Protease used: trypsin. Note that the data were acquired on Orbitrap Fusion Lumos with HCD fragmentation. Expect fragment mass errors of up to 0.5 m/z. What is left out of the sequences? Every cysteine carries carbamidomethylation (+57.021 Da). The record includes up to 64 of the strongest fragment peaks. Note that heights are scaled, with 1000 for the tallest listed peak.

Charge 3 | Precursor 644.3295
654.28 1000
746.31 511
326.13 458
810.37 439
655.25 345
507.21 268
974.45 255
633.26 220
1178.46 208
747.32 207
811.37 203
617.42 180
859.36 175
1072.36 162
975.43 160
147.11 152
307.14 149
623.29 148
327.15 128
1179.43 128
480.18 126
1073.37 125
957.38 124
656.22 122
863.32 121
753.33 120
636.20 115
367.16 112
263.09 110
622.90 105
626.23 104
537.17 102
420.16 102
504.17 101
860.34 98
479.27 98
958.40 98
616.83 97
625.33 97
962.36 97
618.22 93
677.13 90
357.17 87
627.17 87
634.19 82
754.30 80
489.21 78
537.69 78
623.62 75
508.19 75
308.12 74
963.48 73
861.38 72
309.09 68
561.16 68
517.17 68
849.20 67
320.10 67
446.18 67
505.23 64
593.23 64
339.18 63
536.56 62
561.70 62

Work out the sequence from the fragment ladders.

The 3+ precursor at m/z 644.3295 corresponds to a neutral mass of 1929.967 Da.

y ladder (C-terminus first), start = water + proton (19.018):
y1 147.11: +128.09 = K/Q
y2 307.14: +160.03 = C(+57.02)
y3 420.16: +113.02 = L/I
y4 507.21: +87.05 = S
y5 654.28: +147.07 = F
y6 753.33: +99.05 = V
y7 810.37: +57.04 = G
y8 957.38: +147.01 = perhaps F, or M(+15.99)
y9 1072.36: +114.98 = D
Subtract the last y ion from the whole peptide (MH+): 858.61 = a gap, not read here

The b ions, taken from the N-terminus, build up from a proton (1.007):
b ion 357.17: +356.16 = a gap, not read here
b ion 504.17: +147.00 = F
b ion 633.26: +129.09 = E
b ion 746.31: +113.05 = L/I
b ion 859.36: +113.05 = L/I
b ion 974.45: +115.09 = D
b ion 1178.46: +204.01 = a mass that would fit F + G, or G + M(+15.99)

Sequence with mass gaps: [gap 356.16]FELLD[gap 147.01]GVFSLC(K/Q). I and L are not distinguished.

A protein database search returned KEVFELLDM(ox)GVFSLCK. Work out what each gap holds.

- KEV: calculated 356.206, observed 356.16
- M(ox): calculated 147.035, observed 147.01
The whole peptide comes to 1929.958 Da, against 1929.967 measured.

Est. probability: 0.99
Ions assigned: 147.11 -> y1+; 307.14 -> y2+; 339.18 -> b3-H2O+; 357.17 -> b3+; 420.16 -> y3+; 489.21 -> y4-H2O+; 504.17 -> b4+; 507.21 -> y4+; 508.19 -> y4+ isotope; 537.17 -> y9++; 561.16 -> b9++; 593.23 -> y10++; 633.26 -> b5+; 634.19 -> b5+ isotope; 636.20 -> y5-H2O+; 654.28 -> y5+; 655.25 -> y5+ isotope; 746.31 -> b6+; 747.32 -> b6+ isotope; 753.33 -> y6+; 810.37 -> y7+; 811.37 -> y7+ isotope; 859.36 -> b7+; 860.34 -> b7+ isotope; 957.38 -> y8+; 974.45 -> b8+; 975.43 -> b8+ isotope; 1072.36 -> y9+; 1073.37 -> y9+ isotope; 1178.46 -> b10+; 1179.43 -> b10+ isotope